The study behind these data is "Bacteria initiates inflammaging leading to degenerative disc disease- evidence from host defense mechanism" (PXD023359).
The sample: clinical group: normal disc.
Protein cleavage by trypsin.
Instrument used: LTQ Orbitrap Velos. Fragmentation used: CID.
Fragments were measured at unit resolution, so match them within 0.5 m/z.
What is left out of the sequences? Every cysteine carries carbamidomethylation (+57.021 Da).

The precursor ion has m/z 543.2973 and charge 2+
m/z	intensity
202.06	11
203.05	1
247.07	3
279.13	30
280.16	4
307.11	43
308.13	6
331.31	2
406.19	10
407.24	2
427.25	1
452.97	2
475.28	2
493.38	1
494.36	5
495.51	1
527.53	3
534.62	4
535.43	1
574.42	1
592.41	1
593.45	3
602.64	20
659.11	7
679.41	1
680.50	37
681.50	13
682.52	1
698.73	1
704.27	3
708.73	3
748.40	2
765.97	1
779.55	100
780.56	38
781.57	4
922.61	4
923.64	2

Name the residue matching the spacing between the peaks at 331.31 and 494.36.
The two peaks differ by 163.05; this matches tyrosine (Y), residue mass 163.06.

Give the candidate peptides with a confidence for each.
* YE(+14.02)VSVYALK	90%

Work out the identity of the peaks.
y7: 779.55
b2: 307.11
y7 M+1: 780.56
y6: 680.50
a2: 279.13
y6 M+1: 681.50
b3: 406.19
y4: 494.36
y8: 922.61
y5: 593.45
b3 M+1: 407.24
y8 M+1: 923.64
y3: 331.31
b5: 592.41
y4 M+1: 495.51

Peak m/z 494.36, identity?
The ion at m/z 494.36 is y4, corresponding to the last 4 residues (YALK), charge 1+.

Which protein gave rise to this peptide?
Fibronectin (FN1, P02751), residues 1879 to 1887.